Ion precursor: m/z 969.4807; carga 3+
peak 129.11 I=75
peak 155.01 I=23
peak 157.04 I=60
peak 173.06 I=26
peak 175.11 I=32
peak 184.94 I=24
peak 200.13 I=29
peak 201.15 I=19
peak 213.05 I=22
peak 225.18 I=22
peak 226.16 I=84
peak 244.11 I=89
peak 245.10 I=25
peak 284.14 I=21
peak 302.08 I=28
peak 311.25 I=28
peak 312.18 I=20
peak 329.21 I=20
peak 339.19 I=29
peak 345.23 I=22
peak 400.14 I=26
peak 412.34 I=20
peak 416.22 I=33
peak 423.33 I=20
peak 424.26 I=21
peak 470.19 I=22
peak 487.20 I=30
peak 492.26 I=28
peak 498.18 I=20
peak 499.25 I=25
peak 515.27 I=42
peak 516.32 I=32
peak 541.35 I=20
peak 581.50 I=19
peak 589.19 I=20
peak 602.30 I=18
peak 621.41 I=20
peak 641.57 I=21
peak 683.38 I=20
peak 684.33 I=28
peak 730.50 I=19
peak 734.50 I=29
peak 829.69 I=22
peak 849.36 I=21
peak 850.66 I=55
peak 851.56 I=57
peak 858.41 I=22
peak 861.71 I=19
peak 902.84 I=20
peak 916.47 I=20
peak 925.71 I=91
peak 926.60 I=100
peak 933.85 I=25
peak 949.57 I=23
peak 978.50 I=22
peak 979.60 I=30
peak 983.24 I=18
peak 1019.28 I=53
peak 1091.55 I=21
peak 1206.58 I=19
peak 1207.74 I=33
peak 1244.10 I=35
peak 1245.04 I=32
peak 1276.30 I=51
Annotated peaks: 175.11 (y1 +R); 345.23 (y3 +AV); 173.06 (y3^2); 492.26 (y4 +F); 621.41 (y5 +E); 311.25 (y5^2); 734.50 (y6 +L); 849.36 (y7 +D); 978.50 (y8 +E); 1091.55 (y9 +I); 1206.58 (y10 +D); 925.71 (y16^2); 157.04 (b2 +GV); 244.11 (b3 +S); 916.47 (y16-18^2); 226.16 (b3-18); 339.19 (b4-18); 129.11 (a2); 329.21 (a4); 850.66 (b17^2 or y23^3)
Best match: GVSLPGM(ox)NVSVPAMSEKDIEDLEFAVR 55%; GVSLPGMNVSVPAM(ox)SEKDIEDLEFAVR 30%
Same sequence; the site is what is uncertain.
Protein match: Pyruvate kinase (pyk, I7GAS3); Location: 156-182; Observed mass: 2905.420 Da

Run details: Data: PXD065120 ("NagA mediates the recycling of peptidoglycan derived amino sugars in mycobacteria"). The sample was obtained from Mycolicibacterium smegmatis. Cells grown in 7H9 to OD600 0.8, lysed by lysozyme, bead-beating and sonication; proteins run briefly on SDS-PAGE, in-gel trypsin digestion; nanoLC on Orbitrap Fusion, HCD, label-free. Sample details: material: whole cells; medium: Middlebrook 7H9; time: mid-exponential phase (OD600 0.8); genotype: nagA deletion mutant. Digestion enzyme: trypsin. Spectrometer: Orbitrap Fusion. Low-resolution MS/MS; allow 0.5 m/z on fragment masses.